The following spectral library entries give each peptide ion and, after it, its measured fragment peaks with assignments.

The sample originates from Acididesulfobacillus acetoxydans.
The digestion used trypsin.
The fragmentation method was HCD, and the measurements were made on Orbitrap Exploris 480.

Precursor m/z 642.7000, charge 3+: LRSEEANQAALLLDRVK
• 101.071,19% imm(Q)
• 120.082,14%
• 129.103,37% y(1)-H2O
• 136.076,29%
• 147.114,7% y(1)
• 171.113,9%
• 175.121,6%
• 181.098,7%
• 199.108,11%
• 221.130,63%
• 249.125,11%
• 294.183,6%
• 372.242,9% y(6) 2+
• 392.189,8% b(7)-NH3 2+
• 394.714,13%
• 400.700,21% b(7) 2+
• 402.285,13% y(3)
• 409.214,25%
• 428.787,14% y(7) 2+
• 456.218,17% b(8)-NH3 2+
• 464.306,8% y(8) 2+
• 464.730,55% b(8) 2+
• 469.224,8%
• 477.739,9%
• 486.255,9%
• 491.738,13% b(9)-NH3 2+
• 499.824,6% y(9) 2+
• 500.248,40% b(9) 2+
• 517.311,21% y(4)
• 519.228,21%
• 527.256,8% b(10)-NH3 2+
• 535.770,21% b(10) 2+
• 559.936,39%
• 576.338,7%
• 615.309,17% b(5)
• 616.698,8%
• 630.397,60% y(5)
• 633.278,10%
• 637.028,15% p-NH3 3+
• 683.809,44%
• 686.349,24% b(6)
• 690.903,6%
• 691.372,9%
• 740.351,40%
• 743.482,69% y(6)
• 782.370,6%
• 788.422,18%
• 790.877,39%
• 795.870,9%
• 800.394,35% b(7)
• 830.404,9%
• 830.898,10%
• 832.965,6%
• 839.400,100%
• 840.954,8% b(15) 2+
• 856.567,51% y(7)
• 927.605,61% y(8)
• 928.437,9%
• 928.645,19%
• 929.471,6%
• 998.643,24% y(9)
• 999.488,10% b(9)
• 1070.531,36% b(10)
• 1183.615,15% b(11)
How sure: firm